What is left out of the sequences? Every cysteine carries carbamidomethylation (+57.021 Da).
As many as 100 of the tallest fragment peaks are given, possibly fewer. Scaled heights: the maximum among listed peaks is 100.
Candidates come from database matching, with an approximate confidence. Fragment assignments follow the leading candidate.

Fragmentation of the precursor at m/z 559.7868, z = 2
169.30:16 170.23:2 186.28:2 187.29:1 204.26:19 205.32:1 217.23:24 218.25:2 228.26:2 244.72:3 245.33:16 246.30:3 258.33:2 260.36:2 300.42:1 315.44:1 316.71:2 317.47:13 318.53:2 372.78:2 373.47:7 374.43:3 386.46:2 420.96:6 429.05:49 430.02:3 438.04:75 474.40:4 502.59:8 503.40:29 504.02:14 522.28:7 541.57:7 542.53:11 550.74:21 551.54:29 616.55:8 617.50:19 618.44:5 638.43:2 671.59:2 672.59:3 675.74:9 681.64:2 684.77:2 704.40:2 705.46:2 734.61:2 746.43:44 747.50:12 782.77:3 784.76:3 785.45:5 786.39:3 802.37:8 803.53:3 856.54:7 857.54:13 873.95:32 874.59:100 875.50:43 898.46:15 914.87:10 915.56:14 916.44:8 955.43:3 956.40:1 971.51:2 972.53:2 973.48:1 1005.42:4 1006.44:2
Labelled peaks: 204.26 -> y2 +GK, 317.47 -> y3 +I, 503.40 -> y4 +W, 617.50 -> y5 +N, 746.43 -> y6 +E, 874.59 -> y7 +Q, 438.04 -> y7^2, 245.33 -> b2 +LM, 373.47 -> b3 +Q, 502.59 -> b4 +E, 616.55 -> b5 +N, 802.37 -> b6 +W, 915.56 -> b7 +I, 972.53 -> b8 +G, 186.28 -> y2-H2O, 856.54 -> y7-H2O, 857.54 -> y7-NH3, 429.05 -> y7-H2O^2, 785.45 -> b6-NH3, 898.46 -> b7-NH3, 955.43 -> b8-NH3, 217.23 -> a2, 474.40 -> a4, 550.74 -> prec-H2O^2, 618.44 -> y5 isotope, 747.50 -> y6 isotope, 786.39 -> b6-NH3 isotope, 803.53 -> b6 isotope, 875.50 -> y7 isotope, 916.44 -> b7 isotope, 956.40 -> b8-NH3 isotope, 973.48 -> b8 isotope
Peptide matches:
1. LMQENWIGK	confident
PTMs: none
Molecular formula: C50H79N13O14S
Calculated mass: 1117.5590 Da
Explained intensity: 74%
Source protein: Leucine--tRNA ligase (leuS, B1XP90)
Residues: 219-227
Observed mass: 1117.559 Da

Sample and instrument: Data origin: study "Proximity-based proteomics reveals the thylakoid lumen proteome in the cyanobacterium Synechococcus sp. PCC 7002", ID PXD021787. Organisms in this study: Synechococcus sp. and Picosynechococcus sp. PCC 7002. Sample conditions: strain: PCC 7002; material: cells; medium: A+ medium, 37 °C, continuous light; treatment: biotin-phenol 2.5 mM 30 min then H2O2 10 mM 1 min (APEX2 labelling); extract: streptavidin enrichment of biotinylated proteins, on-bead trypsin digest. Digested with trypsin. The instrument was Q Exactive HF-X. Fragment m/z values are accurate only to about 0.5.